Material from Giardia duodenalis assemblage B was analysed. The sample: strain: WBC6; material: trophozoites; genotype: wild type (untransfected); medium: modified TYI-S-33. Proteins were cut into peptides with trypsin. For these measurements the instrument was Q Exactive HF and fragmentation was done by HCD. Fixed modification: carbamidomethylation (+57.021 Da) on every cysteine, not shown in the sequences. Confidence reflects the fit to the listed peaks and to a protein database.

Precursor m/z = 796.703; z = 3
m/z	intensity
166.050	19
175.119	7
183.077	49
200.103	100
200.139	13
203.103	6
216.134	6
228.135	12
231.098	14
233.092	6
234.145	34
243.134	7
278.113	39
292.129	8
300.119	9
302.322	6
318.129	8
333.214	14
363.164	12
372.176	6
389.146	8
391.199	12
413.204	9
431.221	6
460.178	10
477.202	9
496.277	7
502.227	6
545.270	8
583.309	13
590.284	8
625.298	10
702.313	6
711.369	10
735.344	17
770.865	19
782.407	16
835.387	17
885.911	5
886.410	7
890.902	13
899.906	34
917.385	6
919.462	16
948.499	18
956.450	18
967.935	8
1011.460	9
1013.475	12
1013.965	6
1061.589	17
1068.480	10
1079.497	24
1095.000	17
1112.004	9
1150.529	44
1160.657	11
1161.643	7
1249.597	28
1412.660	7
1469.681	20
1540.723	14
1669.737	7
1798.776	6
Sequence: AQYNIEEAGYVACHAQSYVSK
ID confidence: 99%
Other possibilities: -
Molecular formula: C104H154N28O35S
Matched intensity: 74%
Protein match: pyruvate dehydrogenase (NADP(+)) (QR46_1528, A0A132NWP1)
Organism: Giardia duodenalis
Precursor neutral mass: 2387.087 Da
Fragment annotation: b2-NH3+ = 183.077, b2+ = 200.103, int. NI-CO = 200.139, y2-H2O+ = 216.134, int. NI = 228.135, y2+ = 234.145, int. IE = 243.134, int. YN = 278.113, int. QY = 292.129, y3+ = 333.214, b3+ = 363.164, int. IEE = 372.176, int. YNI = 391.199, b4-NH3+ = 460.178, b4+ = 477.202, y4+ = 496.277, y5+ = 583.309, y11++ = 625.298, b6-NH3+ = 702.313, y6+ = 711.369, y13++ = 735.344, y14++ = 770.865, y7+ = 782.407, y15++ = 835.387, y16-H2O++ = 890.902, y16++ = 899.906, y8+ = 919.462, y17++ = 956.450, y18++ = 1013.475, y9+ = 1079.497, y19++ = 1095.000, y10+ = 1150.529, y11+ = 1249.597, y12+ = 1412.660, y13+ = 1469.681, y14+ = 1540.723
Looks chimeric with: TESLVLTQELTQTK, charge 2, m/z 795.93; its peaks: b2+ = 231.098, b3+ = 318.129, y8+ = 948.499, y9+ = 1061.589, y10+ = 1160.657